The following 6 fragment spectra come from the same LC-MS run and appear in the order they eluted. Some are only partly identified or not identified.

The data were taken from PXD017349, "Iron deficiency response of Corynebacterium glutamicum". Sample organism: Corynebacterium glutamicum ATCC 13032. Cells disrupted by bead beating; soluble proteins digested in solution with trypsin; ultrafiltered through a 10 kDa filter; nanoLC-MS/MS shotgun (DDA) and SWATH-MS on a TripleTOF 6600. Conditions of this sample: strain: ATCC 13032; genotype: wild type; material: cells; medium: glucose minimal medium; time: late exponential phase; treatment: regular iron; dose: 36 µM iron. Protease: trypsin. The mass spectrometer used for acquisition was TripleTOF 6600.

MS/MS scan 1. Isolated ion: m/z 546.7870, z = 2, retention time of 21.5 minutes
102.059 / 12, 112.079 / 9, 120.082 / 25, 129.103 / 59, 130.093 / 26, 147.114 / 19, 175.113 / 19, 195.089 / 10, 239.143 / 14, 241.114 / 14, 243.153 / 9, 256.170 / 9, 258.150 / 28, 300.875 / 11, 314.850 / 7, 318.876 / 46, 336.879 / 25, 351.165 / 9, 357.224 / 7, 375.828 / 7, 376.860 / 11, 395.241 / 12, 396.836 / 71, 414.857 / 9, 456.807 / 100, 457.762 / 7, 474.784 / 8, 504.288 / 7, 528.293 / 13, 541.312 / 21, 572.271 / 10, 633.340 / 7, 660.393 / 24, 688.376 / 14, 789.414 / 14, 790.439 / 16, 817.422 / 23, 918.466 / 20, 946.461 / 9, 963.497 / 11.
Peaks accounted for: 147.114 y1; 256.170 b3; 541.312 b5; 688.376 b6; 817.422 b7; 946.461 b8; 258.150 y2-H2O; 918.466 y7-H2O; 395.241 b4-NH3; 129.103 a2; 120.082 Imm-F
First choice: GVVREFEEK - 0.98
Modifications: none
Chemical formula: C48H77N13O16
Explained intensity: 31%
Species: Corynebacterium glutamicum

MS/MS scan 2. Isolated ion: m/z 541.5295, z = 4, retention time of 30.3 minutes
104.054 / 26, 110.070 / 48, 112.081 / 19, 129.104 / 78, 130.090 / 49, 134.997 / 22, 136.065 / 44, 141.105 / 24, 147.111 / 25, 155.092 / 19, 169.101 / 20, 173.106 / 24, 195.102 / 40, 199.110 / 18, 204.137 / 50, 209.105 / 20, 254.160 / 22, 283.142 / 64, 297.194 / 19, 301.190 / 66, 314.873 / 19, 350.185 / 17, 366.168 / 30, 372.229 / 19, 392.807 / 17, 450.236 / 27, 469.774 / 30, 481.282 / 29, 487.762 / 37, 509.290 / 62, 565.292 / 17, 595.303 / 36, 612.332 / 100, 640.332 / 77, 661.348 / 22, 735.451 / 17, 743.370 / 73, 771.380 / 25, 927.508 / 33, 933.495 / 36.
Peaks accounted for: 147.111 y1; 204.137 y2; 301.190 y3; 372.229 y4; 254.160 b2; 509.290 b5; 640.332 b6; 771.380 b7; 129.104 y1-H2O; 612.332 a6; 283.142 internal PGQ; 297.194 internal PAK; 450.236 internal PPTPG; 104.054 Imm-M
First choice: RPSPAMMPPTPGQM(+15.99)PAKAPGK - 0.80 / RPSPAMM(+15.99)PPTPGQMPAKAPGK - 0.10
The fragments leave the site open.
Species: Corynebacterium glutamicum

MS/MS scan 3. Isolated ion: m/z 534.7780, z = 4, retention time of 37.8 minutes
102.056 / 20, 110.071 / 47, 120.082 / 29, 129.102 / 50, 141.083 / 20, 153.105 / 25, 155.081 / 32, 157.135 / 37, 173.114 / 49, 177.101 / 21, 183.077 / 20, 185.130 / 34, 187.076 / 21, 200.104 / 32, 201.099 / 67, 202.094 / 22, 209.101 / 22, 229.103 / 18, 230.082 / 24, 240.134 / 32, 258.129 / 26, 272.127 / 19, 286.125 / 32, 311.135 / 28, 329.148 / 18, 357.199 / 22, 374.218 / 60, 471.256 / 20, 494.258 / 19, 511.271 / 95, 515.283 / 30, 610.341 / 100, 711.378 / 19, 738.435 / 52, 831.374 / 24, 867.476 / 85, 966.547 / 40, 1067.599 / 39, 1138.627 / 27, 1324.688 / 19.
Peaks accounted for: 374.218 y4; 511.271 y5; 610.341 y6; 738.435 y7; 867.476 y8; 966.547 y9; 1067.599 y10; 1138.627 y11; 1324.688 y13; 185.130 b2; 157.135 a2; 200.104 internal AQ; 209.101 internal HA; 102.056 Imm-E; 110.071 Imm-H
First choice: LAEAQAPMGEATVEKVHAAGR - 0.99
Modifications: none
Chemical formula: C90H150N28O30S
Explained intensity: 51%
Species: Corynebacterium glutamicum

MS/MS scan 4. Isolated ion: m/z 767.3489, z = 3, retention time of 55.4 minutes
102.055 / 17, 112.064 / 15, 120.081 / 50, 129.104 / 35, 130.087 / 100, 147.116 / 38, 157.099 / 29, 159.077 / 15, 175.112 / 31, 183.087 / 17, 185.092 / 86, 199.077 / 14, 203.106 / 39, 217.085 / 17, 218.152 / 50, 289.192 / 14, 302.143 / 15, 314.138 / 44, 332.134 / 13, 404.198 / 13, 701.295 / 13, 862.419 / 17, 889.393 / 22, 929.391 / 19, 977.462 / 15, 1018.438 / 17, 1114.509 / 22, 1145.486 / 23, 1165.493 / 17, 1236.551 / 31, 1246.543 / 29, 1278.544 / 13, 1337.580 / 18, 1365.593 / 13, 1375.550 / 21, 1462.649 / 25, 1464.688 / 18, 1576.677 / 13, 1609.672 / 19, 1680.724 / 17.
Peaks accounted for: 147.116 y1; 218.152 y2; 289.192 y3; 862.419 y8; 977.462 y9; 203.106 b2; 1680.724 b14; 129.104 y1-H2O; 130.087 y1-NH3; 302.143 y6-NH3++; 185.092 b2-H2O; 314.138 b3-H2O; 889.393 b15-H2O++; 175.112 a2; 217.085 internal DT; 102.055 Imm-E; 120.081 Imm-F
First choice: TTEAFSTENRWDELDTDAAK - 0.90
Modifications: none
Chemical formula: C97H146N26O39
Explained intensity: 59%
Species: Corynebacterium glutamicum

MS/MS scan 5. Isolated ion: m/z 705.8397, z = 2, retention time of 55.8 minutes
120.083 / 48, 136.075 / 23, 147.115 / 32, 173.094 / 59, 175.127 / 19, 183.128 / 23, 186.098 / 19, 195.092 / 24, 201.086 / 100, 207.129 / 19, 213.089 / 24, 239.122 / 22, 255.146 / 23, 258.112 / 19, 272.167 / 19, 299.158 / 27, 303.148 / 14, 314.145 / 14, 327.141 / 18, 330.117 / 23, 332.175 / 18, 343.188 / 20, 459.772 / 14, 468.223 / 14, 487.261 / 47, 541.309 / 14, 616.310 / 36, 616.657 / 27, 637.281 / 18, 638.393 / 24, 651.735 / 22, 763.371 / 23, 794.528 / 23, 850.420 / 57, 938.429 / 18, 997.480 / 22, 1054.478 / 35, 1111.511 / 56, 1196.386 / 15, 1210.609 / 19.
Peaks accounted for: 272.167 y2; 487.261 y5; 616.310 y6; 763.371 y7; 850.420 y8; 997.480 y9; 1054.478 y10; 1111.511 y11; 1210.609 y12; 201.086 b2; 255.146 y2-NH3; 173.094 a2; 120.083 Imm-F
First choice: AEVGGFSFEGASPR - 0.99
Modifications: none
Chemical formula: C62H91N17O21
Explained intensity: 50%
Species: Corynebacterium glutamicum

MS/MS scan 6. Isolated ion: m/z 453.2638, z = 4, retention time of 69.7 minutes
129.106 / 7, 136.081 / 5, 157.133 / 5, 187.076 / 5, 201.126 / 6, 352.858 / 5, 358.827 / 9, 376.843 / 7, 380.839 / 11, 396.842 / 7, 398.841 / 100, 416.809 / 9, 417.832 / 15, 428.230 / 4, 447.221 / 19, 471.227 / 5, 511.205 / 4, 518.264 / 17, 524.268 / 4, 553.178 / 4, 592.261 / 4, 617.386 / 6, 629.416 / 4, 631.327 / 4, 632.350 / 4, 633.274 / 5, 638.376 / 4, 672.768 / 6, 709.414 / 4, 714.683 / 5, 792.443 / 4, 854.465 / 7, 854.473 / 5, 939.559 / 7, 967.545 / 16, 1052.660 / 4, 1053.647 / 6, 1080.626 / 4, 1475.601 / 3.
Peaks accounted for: 447.221 y5; 518.264 y6; 967.545 b9; 1080.626 b10; 638.376 b12-NH3++; 939.559 a9
First choice: MKGRPNVLAIVLAGGEGK - 0.60